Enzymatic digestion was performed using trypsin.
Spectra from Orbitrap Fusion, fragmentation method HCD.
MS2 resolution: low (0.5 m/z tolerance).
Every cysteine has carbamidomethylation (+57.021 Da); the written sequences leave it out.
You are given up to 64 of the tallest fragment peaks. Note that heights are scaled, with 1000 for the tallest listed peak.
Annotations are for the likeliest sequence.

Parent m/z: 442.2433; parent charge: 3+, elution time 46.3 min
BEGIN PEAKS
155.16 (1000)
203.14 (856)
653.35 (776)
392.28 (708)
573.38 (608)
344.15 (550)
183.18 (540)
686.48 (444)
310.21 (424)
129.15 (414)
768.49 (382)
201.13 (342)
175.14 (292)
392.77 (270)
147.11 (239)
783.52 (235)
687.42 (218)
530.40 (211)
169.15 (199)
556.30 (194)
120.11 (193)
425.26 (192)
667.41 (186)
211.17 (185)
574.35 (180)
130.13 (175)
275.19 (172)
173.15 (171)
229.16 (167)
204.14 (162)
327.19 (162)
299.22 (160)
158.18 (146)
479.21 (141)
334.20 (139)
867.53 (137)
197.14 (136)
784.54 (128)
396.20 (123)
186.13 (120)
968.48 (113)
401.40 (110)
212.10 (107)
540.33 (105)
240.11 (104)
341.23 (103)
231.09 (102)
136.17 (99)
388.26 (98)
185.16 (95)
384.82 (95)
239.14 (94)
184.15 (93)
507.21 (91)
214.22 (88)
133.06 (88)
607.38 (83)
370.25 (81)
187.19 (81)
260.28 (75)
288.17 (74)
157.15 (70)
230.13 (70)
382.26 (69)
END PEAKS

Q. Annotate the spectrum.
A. 175.14 (y1 +R) | 288.17 (y2 +L) | 401.40 (y3 +L) | 530.40 (y4 +E) | 667.41 (y5 +H) | 334.20 (y5(2+)) | 768.49 (y6 +T) | 384.82 (y6(2+)) | 867.53 (y7 +V) | 968.48 (y8 +T) | 229.16 (b2 +VE) | 157.15 (y1-H2O) | 158.18 (y1-NH3) | 211.17 (b2-H2O) | 201.13 (a2)

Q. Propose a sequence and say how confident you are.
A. VEQTVTHELLR, probability 99%

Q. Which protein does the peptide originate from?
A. Mitochondrial inner membrane protease ATP23 (AB1Y20_021679, A0AB34JKG4), residues 124 to 134.

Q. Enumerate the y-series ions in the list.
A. y1, y2, y3, y4, y5, y6, y7 and y8.

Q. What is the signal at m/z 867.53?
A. The signal at m/z 867.53 corresponds to y7, namely the last 7 residues (VTHELLR), charge 1+.

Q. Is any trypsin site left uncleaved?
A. Zero.